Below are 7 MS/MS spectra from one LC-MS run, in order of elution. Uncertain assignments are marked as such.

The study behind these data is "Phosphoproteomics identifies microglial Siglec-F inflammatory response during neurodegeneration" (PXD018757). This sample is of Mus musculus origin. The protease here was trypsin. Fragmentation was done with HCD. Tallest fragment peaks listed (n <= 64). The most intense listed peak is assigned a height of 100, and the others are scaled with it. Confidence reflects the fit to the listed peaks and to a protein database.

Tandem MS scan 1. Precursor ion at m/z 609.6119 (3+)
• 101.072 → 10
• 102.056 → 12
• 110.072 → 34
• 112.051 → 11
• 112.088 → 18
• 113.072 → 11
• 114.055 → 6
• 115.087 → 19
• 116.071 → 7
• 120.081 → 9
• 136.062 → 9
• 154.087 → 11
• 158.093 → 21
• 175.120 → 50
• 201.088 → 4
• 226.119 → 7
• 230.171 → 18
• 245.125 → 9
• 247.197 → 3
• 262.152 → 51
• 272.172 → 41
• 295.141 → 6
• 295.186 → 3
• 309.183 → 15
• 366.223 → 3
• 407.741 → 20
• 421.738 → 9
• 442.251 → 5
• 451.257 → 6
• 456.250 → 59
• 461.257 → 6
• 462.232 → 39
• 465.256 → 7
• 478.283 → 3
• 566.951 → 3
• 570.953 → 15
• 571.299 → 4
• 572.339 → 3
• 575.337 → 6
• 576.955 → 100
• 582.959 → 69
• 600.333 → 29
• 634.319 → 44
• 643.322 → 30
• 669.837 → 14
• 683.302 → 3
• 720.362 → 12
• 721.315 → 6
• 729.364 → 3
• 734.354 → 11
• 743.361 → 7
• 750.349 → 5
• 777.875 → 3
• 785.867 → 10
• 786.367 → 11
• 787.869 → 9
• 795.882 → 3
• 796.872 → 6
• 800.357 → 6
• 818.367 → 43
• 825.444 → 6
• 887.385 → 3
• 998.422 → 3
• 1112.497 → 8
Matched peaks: 175.120 is y1 +R; 262.152 is y2 +S; 462.232 is y4 +AE; 721.315 is y7 +SGD; 818.367 is y8 +P; 461.257 is b3 +(tmt)-SGS; 309.183 is b4²⁺ +R; 421.738 is b6²⁺ +PQ; 683.302 is b11²⁺; 158.093 is y1-NH3; 245.125 is y2-NH3; 800.357 is y8-H2O; 887.385 is y9-H3PO4; 1112.497 is y11-H3PO4; 600.333 is b4-NH3; 825.444 is b6-NH3; 456.250 is b7-H3PO4²⁺; 634.319 is b11-H3PO4²⁺; 669.837 is b12-H3PO4²⁺; 734.354 is b13-H3PO4²⁺; 777.875 is b14-H3PO4²⁺; 576.955 is precursor-H3PO4³⁺; 201.088 is int(AE); 226.119 is int(PQ); 101.072 is immonium Q; 102.056 is immonium E; 112.088 is immonium R-NH3; 230.171 is tag ion
Best candidate: (tmt)-SGSRPQS(ph)PSGDAESR
Match confidence: 99%
Competing matches: none
Formula: C66[13C]4H117N23[15N]O31P
Error: -1.1 ppm
Matched intensity: 59%
Protein match: Kelch repeat and BTB domain-containing protein 11 (Kbtbd11, Q8BNW9)
Location: 314-328
Stretches of unproven order: S1-S3, P5-Q6, S9-D11, A12-E13

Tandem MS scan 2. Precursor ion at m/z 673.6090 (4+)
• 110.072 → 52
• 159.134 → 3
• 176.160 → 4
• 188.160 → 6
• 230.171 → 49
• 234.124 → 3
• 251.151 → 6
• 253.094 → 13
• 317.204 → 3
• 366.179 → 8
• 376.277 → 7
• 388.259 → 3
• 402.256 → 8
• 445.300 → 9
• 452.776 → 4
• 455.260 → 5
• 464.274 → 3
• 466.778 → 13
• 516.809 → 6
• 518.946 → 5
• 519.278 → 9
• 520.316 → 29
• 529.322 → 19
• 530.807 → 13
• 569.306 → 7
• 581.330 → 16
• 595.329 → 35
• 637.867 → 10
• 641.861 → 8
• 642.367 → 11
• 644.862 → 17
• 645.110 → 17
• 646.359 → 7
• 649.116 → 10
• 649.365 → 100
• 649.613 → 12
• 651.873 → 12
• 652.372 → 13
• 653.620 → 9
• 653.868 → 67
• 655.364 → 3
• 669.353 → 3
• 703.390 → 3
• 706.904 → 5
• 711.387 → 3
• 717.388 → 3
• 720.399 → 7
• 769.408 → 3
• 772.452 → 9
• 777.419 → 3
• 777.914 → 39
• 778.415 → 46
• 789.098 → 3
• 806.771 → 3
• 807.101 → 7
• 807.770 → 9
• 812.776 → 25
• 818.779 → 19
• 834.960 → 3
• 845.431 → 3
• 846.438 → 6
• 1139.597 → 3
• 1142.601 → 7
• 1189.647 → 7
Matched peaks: 376.277 is y1 +K(tmt); 569.306 is y7²⁺; 317.204 is b1 +(tmt)-S; 402.256 is b3²⁺ +K(tmt)E; 466.778 is b4²⁺ +E; 530.807 is b5²⁺ +Q; 1189.647 is b6 +E; 595.329 is b6²⁺; 651.873 is b7²⁺ +L; 720.399 is b8²⁺ +H; 777.914 is b9²⁺ +D; 518.946 is b9³⁺; 445.300 is y2-H3PO4; 520.316 is y7-H3PO4²⁺; 646.359 is y9-H3PO4²⁺; 769.408 is b9-NH3²⁺; 649.116 is precursor-H3PO4⁴⁺; 669.353 is precursor-NH3⁴⁺; 366.179 is int(LHD); 110.072 is immonium H; 230.171 is tag ion; 519.278 is b9³⁺ iso1; 652.372 is b7²⁺ iso1; 778.415 is b9²⁺ iso1
Best candidate: (tmt)-SK(tmt)EEQELHDIHSTRS(ph)K(tmt)
Match confidence: 70%
Competing matches: (tmt)-SK(tmt)EEQELHDIHS(ph)TRSK(tmt) - 15%; (tmt)-SK(tmt)EEQELHDIHST(ph)RSK(tmt) - 15%
Too few site-determining ions to place the modification firmly.
Protein match: Neuronal membrane glycoprotein M6-a (Gpm6a, P35802)
Location: 256-271

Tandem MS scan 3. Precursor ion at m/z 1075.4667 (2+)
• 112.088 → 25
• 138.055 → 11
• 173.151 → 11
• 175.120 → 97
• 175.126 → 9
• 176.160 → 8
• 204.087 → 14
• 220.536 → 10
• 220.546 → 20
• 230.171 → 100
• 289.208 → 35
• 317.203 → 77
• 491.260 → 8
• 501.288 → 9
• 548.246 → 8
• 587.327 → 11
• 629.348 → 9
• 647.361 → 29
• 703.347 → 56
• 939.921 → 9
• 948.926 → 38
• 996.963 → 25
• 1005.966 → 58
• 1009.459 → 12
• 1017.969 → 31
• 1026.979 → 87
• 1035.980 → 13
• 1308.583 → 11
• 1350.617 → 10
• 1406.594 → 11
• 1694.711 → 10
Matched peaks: 175.120 is y1 +R; 647.361 is y6; 317.203 is b1 +(tmt)-S; 501.288 is b3 +PS; 703.347 is b5 +SD; 629.348 is y6-H2O; 289.208 is a1; 112.088 is immonium R-NH3; 230.171 is tag ion
Best candidate: (tmt)-SPSSDS(ph)WTC(cam)ADASTGRR
Match confidence: 40%
Competing matches: (tmt)-SPSSDSWT(ph)C(cam)ADASTGRR - 15%; (tmt)-SPSSDSWTC(cam)ADAS(ph)TGRR - 15%; (tmt)-SPSSDSWTC(cam)ADAST(ph)GRR - 15%
Too few site-determining ions to place the modification firmly.
Protein match: ADP-ribosylation factor GTPase-activating protein 1 (Arfgap1, Q9EPJ9)
Location: 342-358

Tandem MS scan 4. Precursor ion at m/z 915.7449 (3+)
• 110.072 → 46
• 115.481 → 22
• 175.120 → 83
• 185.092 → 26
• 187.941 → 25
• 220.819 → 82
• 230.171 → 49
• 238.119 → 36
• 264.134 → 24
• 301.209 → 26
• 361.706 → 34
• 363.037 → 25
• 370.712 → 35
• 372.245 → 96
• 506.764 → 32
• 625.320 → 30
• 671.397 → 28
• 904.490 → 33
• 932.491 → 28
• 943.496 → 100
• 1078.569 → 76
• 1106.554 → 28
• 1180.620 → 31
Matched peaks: 175.120 is y1 +R; 943.496 is y9; 301.209 is b1 +(tmt)-A; 372.245 is b2 +A; 671.397 is b5 +PTT; 932.491 is b8 +SSS; 1106.554 is b10 +SS; 506.764 is y10-H3PO4²⁺; 1180.620 is y12-H3PO4; 904.490 is a8; 185.092 is int(SP); 230.171 is tag ion
Best candidate: (tmt)-AAPTTSSSSSPPS(ph)PAS(ph)PTSLNQGAR
Match confidence: 80%
Competing matches: (tmt)-AAPTTSSSSS(ph)PPSPAS(ph)PTSLNQGAR - 5%
Too few site-determining ions to place the modification firmly.

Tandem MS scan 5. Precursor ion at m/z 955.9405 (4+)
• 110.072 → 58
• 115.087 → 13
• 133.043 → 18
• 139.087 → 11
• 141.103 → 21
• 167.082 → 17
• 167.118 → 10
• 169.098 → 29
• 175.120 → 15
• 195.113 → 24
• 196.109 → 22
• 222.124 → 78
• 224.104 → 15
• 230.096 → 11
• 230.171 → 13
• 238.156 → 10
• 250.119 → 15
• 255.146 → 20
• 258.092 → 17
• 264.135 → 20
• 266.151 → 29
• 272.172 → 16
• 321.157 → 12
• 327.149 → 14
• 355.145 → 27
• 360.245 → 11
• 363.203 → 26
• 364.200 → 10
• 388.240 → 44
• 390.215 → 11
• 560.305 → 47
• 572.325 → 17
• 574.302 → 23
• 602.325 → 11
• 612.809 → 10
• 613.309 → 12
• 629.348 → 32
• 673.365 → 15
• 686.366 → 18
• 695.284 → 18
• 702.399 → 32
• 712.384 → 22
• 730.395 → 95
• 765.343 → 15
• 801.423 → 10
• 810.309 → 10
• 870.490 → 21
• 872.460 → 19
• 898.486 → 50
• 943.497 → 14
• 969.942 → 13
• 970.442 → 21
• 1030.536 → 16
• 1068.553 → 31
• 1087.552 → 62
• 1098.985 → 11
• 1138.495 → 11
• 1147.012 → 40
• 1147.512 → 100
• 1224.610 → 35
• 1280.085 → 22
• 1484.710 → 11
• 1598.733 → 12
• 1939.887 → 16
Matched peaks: 175.120 is y1 +R; 272.172 is y2 +P; 602.325 is y6; 673.365 is y7 +A; 801.423 is y8 +Q; 872.460 is y9 +A; 943.497 is y10 +A; 1030.536 is y11 +S; 1087.552 is y12 +G; 1224.610 is y13 +H; 612.809 is y13²⁺; 1598.733 is y16 +DC(cam)V; 969.942 is y19²⁺ +PQD; 1147.012 is y22²⁺ +PPC(cam); 388.240 is b2 +(tmt)-GT; 572.325 is b4 +PS; 629.348 is b5 +G; 730.395 is b6 +T; 898.486 is b8 +PA; 255.146 is y2-NH3; 1138.495 is y22-NH3²⁺; 712.384 is b6-H2O; 1068.553 is b10-H3PO4; 360.245 is a2; 702.399 is a6; 870.490 is a8; 141.103 is int(PA-CO); 167.118 is int(PP-CO); 169.098 is int(PA); 195.113 is int(PP); 230.096 is int(PC(cam)-CO); 258.092 is int(PC(cam)); 266.151 is int(PPA); 355.145 is int(PPC(cam)); 363.203 is int(PPPA); 695.284 is int(PPC(cam)PQD); 110.072 is immonium H; 133.043 is immonium C(cam); 230.171 is tag ion; 613.309 is y13²⁺ iso1; 970.442 is y19²⁺ iso1; 1147.512 is y22²⁺ iso1
Best candidate: (tmt)-GTPSGTPATS(ph)PPPAPPC(cam)PQDDC(cam)VHGSAAQASATAPR
Match confidence: 90%
Competing matches: (tmt)-GTPSGTPAT(ph)SPPPAPPC(cam)PQDDC(cam)VHGSAAQASATAPR - 5%
Too few site-determining ions to place the modification firmly.
Formula: C153[13C]4H248N46[15N]O58PS2
Error: +3.8 ppm
Matched intensity: 72%
Protein match: Hamartin (Tsc1, Q9EP53)
Location: 385-420
Stretches of unproven order: G1-T2, P3-S4, P7-A8, T9-A14, P15-C17, P18-D20, D21-V23, S31-A34

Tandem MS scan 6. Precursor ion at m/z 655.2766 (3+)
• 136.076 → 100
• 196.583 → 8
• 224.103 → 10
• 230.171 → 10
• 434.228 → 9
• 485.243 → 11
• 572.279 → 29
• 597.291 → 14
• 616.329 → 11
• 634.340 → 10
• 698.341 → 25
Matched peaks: 434.228 is b2 +(tmt)-M(ox)G; 597.291 is b3 +Y; 698.341 is b4 +T; 634.340 is b4-CH4SO; 136.076 is immonium Y; 230.171 is tag ion
Best candidate: (tmt)-M(ox)GYTYNGPTSAM(ox)S(ph)SR
Match confidence: 15%
Competing matches: (tmt)-M(ox)GYTYNGPTS(ph)AM(ox)SSR - 15%; (tmt)-M(ox)GYTYNGPTSAM(ox)SS(ph)R - 15%; (tmt)-M(ox)GYTYNGPT(ph)SAM(ox)SSR - 10%
Too few site-determining ions to place the modification firmly.

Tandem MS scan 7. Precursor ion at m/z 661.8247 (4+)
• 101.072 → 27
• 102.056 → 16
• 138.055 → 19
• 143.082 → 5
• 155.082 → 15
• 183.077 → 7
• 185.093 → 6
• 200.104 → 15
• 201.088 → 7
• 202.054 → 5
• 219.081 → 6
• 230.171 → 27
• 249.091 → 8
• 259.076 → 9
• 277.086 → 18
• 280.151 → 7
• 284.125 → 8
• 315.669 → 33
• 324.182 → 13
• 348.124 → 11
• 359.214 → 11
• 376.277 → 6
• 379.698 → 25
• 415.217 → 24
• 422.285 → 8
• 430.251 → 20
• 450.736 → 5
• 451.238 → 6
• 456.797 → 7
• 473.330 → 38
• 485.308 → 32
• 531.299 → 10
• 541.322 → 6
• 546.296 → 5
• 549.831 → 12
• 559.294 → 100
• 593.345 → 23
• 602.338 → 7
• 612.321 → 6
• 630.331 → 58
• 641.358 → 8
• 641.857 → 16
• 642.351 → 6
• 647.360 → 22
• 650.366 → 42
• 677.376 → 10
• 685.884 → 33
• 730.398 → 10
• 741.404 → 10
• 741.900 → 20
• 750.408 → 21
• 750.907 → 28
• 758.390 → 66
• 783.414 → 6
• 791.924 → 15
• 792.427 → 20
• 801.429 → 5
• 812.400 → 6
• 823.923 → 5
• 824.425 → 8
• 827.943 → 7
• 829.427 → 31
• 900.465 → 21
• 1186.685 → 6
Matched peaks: 376.277 is y1 +K(tmt); 473.330 is y2 +P; 422.285 is y5²⁺ +LTR; 359.214 is b1 +(tmt)-E; 430.251 is b2 +A; 559.294 is b3 +E; 630.331 is b4 +A; 758.390 is b5 +Q; 829.427 is b6 +A; 900.465 is b7 +A; 456.797 is y6-H3PO4²⁺; 485.308 is y7-H3PO4²⁺; 549.831 is y8-H3PO4²⁺; 593.345 is y9-H3PO4²⁺; 650.366 is y10-H3PO4²⁺; 685.884 is y11-H3PO4²⁺; 750.408 is y12-H3PO4²⁺; 823.923 is y13-H3PO4²⁺; 612.321 is b4-H2O; 812.400 is b6-NH3; 531.299 is a3; 602.338 is a4; 730.398 is a5; 801.429 is a6; 143.082 is int(AA); 183.077 is int(AE-H2O); 200.104 is int(AQ); 201.088 is int(AE); 219.081 is int(AM(ox)); 249.091 is int(M(ox)E-CO); 259.076 is int(M(ox)E-H2O); 277.086 is int(M(ox)E); 348.124 is int(AM(ox)E); 101.072 is immonium Q; 102.056 is immonium E; 230.171 is tag ion; 750.907 is y12-H3PO4²⁺ iso1; 824.425 is y13-H3PO4²⁺ iso1
Best candidate: (tmt)-EAEAQAAM(ox)EANSEGS(ph)LTRPK(tmt)
Match confidence: 95%
Competing matches: none
Formula: C100[13C]8H181N28[15N]2O42PS
Error: +3.0 ppm
Matched intensity: 70%
Protein match: Complexin-1 (Cplx1, P63040)
Location: 79-98
Stretches of unproven order: M8-S15, L16-R18